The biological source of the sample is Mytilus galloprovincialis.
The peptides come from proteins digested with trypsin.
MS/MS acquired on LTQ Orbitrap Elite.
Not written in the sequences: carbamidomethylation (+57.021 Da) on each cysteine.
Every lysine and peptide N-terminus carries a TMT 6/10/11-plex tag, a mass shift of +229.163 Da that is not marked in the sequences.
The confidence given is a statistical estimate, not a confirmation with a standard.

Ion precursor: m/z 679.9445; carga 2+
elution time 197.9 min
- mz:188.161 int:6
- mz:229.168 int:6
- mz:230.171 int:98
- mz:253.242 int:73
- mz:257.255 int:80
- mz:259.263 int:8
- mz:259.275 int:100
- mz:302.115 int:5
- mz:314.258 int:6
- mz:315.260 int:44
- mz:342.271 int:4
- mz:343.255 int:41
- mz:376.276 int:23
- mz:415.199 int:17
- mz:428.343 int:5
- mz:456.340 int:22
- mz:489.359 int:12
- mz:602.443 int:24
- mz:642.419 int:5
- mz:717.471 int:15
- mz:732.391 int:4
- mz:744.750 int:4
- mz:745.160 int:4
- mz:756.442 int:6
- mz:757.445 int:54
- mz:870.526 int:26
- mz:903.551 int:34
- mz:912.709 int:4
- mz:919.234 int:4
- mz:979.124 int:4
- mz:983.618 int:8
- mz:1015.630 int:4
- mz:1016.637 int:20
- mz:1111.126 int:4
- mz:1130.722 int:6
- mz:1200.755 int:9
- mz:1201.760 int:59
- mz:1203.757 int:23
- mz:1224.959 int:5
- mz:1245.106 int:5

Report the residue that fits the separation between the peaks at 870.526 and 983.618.
With a residue mass of 113.084, leucine or isoleucine (L/I) matches the gap of 113.092.

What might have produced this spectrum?
IIWDLIK
Estimated confidence: 98%
Lower-ranked matches: none in contention

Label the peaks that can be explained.
- y1, 376.28
- y2, 489.36
- y3, 602.44
- y4, 717.47
- y5, 903.55
- y6, 1016.64
- b1, 343.26
- b2, 456.34
- b3, 642.42
- b4, 757.45
- b5, 870.53
- b6, 983.62
- a1, 315.26
- a2, 428.34
- IWD internal, 415.20
- tag ion, 230.17